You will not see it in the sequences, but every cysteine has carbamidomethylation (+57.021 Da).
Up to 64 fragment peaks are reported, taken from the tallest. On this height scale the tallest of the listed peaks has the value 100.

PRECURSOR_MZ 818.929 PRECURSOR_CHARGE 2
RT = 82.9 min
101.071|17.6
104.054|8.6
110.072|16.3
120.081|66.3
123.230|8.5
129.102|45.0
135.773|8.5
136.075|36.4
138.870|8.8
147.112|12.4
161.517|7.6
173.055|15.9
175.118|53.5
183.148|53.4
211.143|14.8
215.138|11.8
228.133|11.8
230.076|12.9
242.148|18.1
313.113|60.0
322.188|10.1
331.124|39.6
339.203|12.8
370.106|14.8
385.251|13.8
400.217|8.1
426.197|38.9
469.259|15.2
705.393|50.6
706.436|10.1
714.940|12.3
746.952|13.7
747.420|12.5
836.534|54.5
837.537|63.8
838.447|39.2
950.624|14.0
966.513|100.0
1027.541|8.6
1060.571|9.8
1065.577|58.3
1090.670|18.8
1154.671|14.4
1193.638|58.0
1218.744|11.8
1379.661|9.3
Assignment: (carb)-EGTIQVQGQALFFR (very high)
Mods: carbamylation on the N-terminus | Explained intensity: 53% | Bonds covered: 10 of 13 | Species: Homo sapiens | Neutral mass: 1635.843 Da
Peak identities: 966.513: y8, 120.081: Imm-F, 313.113: b3-H2O, 1065.577: y9, 1193.638: y10, 175.118: y1, 331.124: b3, 838.447: y7, 426.197: b4-H2O, 242.148: IQ internal, 101.071: Imm-Q, 173.055: b1, 469.259: y3, 230.076: b2, 228.133: QV internal, 215.138: TI internal, 322.188: y2, 400.217: GTIQ internal

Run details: Sample organism: Homo sapiens. The sample: material: liver tissue; method: LC-MS/MS, Q Exactive HF. The digest was prepared with trypsin. Fragmentation used: HCD.